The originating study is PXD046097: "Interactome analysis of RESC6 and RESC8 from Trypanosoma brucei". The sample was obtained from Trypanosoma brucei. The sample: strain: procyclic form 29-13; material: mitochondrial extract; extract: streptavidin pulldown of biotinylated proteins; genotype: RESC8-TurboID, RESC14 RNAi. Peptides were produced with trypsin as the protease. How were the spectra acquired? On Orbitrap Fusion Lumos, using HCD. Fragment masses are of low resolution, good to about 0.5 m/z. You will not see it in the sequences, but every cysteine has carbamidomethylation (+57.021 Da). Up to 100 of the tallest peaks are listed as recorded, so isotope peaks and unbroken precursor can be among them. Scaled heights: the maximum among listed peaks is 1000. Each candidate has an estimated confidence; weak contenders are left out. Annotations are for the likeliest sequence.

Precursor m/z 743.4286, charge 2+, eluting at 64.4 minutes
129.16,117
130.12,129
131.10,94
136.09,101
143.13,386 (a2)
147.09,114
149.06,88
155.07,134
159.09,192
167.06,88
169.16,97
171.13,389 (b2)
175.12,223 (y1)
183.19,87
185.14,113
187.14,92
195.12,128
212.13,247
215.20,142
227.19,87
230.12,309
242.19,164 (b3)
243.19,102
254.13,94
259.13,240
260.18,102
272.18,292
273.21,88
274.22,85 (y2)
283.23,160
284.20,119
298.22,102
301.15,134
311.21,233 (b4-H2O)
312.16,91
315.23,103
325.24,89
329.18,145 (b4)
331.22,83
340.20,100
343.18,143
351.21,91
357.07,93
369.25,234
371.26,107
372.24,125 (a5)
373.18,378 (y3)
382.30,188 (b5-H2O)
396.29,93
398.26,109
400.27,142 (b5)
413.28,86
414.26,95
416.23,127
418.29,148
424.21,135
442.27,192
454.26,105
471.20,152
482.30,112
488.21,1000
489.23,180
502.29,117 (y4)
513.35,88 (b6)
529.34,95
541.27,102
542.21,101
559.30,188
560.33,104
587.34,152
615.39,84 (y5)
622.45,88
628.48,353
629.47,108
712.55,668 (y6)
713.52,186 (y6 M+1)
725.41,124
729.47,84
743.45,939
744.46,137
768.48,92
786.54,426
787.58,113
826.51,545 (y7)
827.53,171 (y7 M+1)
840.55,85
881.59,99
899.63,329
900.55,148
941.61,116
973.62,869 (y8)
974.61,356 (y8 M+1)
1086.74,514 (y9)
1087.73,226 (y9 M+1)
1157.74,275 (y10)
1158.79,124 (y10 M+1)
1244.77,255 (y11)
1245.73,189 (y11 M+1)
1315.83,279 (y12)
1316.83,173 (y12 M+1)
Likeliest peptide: AVASALFNPIEVVR
Reliability: 99%
Also possible: none
Mods: none | Molecular formula: C68H112N18O19 | Precursor error: +5.1 ppm | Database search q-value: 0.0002 | Taxon: Trypanosoma brucei | Observed mass: 1484.843 Da | Stretches of unproven order: A1-V2